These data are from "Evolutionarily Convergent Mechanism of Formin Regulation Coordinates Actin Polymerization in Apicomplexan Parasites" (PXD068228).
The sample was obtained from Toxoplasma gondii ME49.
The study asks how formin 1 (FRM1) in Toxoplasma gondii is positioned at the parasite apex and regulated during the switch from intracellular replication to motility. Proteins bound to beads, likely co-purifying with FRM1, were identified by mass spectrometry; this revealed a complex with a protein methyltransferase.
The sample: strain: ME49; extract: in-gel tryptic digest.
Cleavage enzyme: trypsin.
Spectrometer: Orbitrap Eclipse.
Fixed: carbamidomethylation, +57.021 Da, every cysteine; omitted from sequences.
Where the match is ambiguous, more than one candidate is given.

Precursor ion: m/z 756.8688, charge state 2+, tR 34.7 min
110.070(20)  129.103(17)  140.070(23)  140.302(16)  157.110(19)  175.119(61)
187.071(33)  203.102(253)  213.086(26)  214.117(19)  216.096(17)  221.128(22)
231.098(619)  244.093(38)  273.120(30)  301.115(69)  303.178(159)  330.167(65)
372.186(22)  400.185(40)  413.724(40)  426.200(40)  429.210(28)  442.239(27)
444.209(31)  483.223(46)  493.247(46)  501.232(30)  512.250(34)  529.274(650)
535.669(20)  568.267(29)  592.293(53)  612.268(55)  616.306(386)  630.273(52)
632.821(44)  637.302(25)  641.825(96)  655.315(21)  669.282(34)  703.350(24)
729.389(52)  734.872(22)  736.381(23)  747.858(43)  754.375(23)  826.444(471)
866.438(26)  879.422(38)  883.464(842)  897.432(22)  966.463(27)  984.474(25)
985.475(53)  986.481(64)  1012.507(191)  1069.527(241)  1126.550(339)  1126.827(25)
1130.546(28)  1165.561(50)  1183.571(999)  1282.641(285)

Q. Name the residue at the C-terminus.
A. Arginine (R).

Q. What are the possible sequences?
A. TEVGGGEGPLSPEQR (very strong, 99%)

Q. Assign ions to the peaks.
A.
- 157.110: y1-H2O
- 175.119: y1
- 187.071: internal-GE
- 203.102: a2
- 213.086: b2-H2O
- 214.117: internal-VGG
- 231.098: b2
- 244.093: internal-GGE
- 301.115: internal-GGGE
- 303.178: y2
- 330.167: b3
- 413.724: y7(2+)
- 426.200: b5-H2O
- 442.239: y8(2+)
- 444.209: b5
- 483.223: b6-H2O
- 501.232: b6
- 512.250: y4-NH3
- 529.274: y4
- 592.293: y12(2+)
- 612.268: b7-H2O
- 616.306: y5
- 630.273: b7
- 632.821: y13-H2O(2+)
- 641.825: y13(2+)
- 669.282: b8-H2O
- 729.389: y6
- 747.858: parent-H2O(2+)
- 826.444: y7
- 866.438: y8-NH3
- 879.422: b10-H2O
- 883.464: y8
- 897.432: b10
- 966.463: b11-H2O
- 984.474: b11
- 1012.507: y9
- 1069.527: y10
- 1126.550: y11
- 1165.561: y12-H2O
- 1183.571: y12
- 1282.641: y13

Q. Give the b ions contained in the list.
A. b2, b3, b5, b6, b7, b10 and b11.

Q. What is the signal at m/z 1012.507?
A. The peak at m/z 1012.507 is assigned to y9, which represents the last 9 residues (EGPLSPEQR), charge 1+.